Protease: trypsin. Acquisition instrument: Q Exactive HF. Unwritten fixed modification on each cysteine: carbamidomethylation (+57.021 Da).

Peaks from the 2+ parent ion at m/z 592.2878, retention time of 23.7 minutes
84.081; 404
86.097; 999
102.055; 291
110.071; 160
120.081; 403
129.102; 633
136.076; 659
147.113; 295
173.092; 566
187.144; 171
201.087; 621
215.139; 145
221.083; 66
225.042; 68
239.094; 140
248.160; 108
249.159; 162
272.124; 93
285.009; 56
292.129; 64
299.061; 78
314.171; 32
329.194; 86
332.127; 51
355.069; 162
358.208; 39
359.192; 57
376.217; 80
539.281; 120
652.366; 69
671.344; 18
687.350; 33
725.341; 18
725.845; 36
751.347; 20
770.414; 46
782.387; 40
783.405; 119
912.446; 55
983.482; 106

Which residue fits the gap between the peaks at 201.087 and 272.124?
For a gap of 71.037, the match is alanine (A), with residue mass 71.037.

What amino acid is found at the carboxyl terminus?
Lysine, K.

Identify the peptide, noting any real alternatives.
AEAEMLYQTK 0.99

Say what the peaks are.
immonium K-NH3	84.081
immonium L/I	86.097
immonium E	102.055
y1-H2O	129.102
immonium Y	136.076
y1	147.113
a2	173.092
b2	201.087
y2	248.160
b3	272.124
YQ internal	292.129
AEM internal	332.127
y3-H2O	358.208
y3-NH3	359.192
y3	376.217
y4	539.281
y5	652.366
y6	783.405
y7	912.446
y8	983.482

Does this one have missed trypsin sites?
The peptide contains none.

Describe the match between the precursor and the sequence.
A theoretical m/z of 592.2868 puts the error at +1.7 ppm.

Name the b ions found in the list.
b2 and b3.